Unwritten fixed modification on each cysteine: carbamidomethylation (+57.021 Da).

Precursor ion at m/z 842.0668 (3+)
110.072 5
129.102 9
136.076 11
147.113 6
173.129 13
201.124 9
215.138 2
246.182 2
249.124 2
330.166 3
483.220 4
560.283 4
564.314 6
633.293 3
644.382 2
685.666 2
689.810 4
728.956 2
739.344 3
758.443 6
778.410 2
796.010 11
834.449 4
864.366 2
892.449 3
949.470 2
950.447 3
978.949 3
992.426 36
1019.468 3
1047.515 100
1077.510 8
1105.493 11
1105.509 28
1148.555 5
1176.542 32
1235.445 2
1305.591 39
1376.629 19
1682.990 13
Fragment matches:
y10 1047.515
b11 1305.591
b8 992.426
b10 1176.542
b9 1105.509
b12 1376.629
a2 173.129
y1-H2O 129.102
b2 201.124
a9 1077.510
y5 564.314
y1 147.113
y11 1148.555
H immonium 110.072
b13 2+ 739.344
y9 950.447
b3 330.166
y7 778.410
b7 864.366
y2 246.182
Best candidate: SIEMHHEQLAEATPGDN[Deamidated]VGFNVK
Confidence: very likely, 90%
Mods: deamidation on N17; Elemental formula: C108H166N30O38S; Calculated mass: 2523.1700 Da; Precursor mass error: +3.4 ppm; Matched intensity: 78%; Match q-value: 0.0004; Measured neutral mass: 2523.179 Da

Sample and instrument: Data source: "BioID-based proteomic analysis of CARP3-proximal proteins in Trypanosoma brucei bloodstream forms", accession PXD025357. Sample: Trypanosoma brucei. Recorded for this sample: material: cells; time: bloodstream form. Cleaved with trypsin. Data were collected on Q Exactive. Fragment peaks have been charge-reduced to 1+ wherever their charge could be determined.